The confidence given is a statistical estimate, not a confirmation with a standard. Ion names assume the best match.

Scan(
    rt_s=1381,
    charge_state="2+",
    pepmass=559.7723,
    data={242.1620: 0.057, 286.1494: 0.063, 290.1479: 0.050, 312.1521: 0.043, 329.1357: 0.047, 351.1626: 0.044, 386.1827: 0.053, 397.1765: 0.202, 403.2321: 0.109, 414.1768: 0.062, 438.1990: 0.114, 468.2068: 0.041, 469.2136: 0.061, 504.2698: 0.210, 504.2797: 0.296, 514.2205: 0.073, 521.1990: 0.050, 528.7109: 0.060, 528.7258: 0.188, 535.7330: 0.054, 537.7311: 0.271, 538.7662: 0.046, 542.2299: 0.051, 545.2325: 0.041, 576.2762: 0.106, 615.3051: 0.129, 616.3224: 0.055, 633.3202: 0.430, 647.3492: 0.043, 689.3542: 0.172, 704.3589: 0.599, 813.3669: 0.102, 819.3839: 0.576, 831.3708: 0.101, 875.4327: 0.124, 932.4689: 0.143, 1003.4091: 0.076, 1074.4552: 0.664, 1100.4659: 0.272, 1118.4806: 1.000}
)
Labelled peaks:
290.1479	y2
403.2321	y3
504.2797	y4
633.3202	y5
704.3589	y6
819.3839	y7
932.4689	y8
615.3051	y5-H2O
397.1765	b4-H2O
468.2068	b5-H2O
Top candidate: EGLDAETLDR
Estimated confidence: very strong
Other contenders: n/a
PTMs: none
Formula: C45H75N13O20
Calculated monoisotopic mass: 1117.5251 Da
Matched intensity: 37%
Backbone bonds with an ion: 7 of 9
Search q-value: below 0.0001
Source protein: ArsC family protein (BruAb1_0395, Q57EZ2)
Residues: 36-45
Stretches of unproven order: E1-G2, D9-R10

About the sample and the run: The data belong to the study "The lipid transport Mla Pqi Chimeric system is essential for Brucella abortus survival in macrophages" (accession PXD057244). Sampled organism(s): Brucella abortus. Sample conditions: material: cell lysate; extract: Strep-tag affinity pull-down of MpcA (MagStrep XT beads). Digestion was done with trypsin. The peptides were measured on timsTOF Pro.